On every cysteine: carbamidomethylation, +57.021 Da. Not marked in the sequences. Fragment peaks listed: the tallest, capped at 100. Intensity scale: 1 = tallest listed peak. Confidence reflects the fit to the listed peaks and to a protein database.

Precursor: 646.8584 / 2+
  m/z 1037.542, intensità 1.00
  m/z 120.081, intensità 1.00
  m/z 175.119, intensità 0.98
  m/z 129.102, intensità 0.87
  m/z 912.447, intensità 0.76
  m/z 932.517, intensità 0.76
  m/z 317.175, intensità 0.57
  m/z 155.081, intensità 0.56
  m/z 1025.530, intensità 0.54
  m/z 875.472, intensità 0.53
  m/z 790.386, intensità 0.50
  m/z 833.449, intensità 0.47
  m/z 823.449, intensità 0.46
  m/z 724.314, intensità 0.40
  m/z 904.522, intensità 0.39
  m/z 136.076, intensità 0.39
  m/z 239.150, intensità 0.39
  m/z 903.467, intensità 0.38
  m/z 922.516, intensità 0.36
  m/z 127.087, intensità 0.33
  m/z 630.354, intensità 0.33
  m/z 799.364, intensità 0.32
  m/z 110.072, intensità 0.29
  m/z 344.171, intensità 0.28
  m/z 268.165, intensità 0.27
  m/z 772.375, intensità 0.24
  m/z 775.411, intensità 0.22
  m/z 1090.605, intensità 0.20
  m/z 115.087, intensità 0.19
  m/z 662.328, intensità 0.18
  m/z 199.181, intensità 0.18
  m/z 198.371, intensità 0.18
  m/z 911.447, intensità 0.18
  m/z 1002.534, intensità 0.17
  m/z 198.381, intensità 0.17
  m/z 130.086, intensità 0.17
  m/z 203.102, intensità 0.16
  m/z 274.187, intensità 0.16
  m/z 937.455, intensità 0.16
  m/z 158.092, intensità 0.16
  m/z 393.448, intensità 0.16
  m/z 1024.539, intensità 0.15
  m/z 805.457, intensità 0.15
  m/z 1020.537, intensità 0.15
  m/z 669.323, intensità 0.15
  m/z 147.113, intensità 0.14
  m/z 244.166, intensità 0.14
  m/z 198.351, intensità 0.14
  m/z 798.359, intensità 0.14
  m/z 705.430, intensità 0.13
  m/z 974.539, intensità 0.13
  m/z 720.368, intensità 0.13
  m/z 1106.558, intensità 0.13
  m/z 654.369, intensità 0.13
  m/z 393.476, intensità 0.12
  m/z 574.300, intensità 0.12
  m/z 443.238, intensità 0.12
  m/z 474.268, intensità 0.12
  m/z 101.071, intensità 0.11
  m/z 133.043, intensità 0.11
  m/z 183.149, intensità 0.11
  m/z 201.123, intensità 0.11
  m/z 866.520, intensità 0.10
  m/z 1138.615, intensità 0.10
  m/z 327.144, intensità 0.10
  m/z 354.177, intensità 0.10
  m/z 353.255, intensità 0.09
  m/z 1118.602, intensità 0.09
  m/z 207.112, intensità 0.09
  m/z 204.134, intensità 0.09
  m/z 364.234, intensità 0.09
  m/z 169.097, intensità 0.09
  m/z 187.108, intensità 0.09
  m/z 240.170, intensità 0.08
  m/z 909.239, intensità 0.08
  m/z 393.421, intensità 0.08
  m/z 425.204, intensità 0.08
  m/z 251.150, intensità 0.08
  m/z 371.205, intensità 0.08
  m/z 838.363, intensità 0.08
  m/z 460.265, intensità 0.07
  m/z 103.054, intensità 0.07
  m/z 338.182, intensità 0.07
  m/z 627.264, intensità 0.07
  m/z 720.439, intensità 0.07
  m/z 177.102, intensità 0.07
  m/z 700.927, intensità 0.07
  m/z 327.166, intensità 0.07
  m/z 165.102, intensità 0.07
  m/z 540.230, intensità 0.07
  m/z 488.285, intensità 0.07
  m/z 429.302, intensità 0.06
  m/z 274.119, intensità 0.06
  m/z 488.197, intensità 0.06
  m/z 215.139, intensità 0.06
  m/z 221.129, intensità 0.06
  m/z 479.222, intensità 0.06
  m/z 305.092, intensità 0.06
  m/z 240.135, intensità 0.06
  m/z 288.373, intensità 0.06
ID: VRDVSYLVWR (firm, 99%)
Mods: none | Mass error: -1.1 ppm | Matched intensity: 30% | Bond coverage: 7 of 9 | Protein match: Sm 20.8 (Sm 20.8, P91804) | Protein positions: 163-172 | Organism: Schistosoma mansoni | Observed mass: 1291.702 Da | Residues whose order the peaks leave open: V1-R2, S5-Y6
What each peak is:
ion	m/z
immonium Y	136.076
y1-NH3	158.092
y1	175.119
b2-NH3	239.150
y2-NH3	344.171
b3-NH3	354.177
b3	371.205
y3-NH3	443.238
y3	460.265
b6	720.368
a7	805.457
y6	823.449
b7	833.449
a8	904.522
y7	922.516
b8	932.517
y8	1037.542
a9	1090.605
b9	1118.602

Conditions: The sample derives from Schistosoma mansoni. The protease here was trypsin.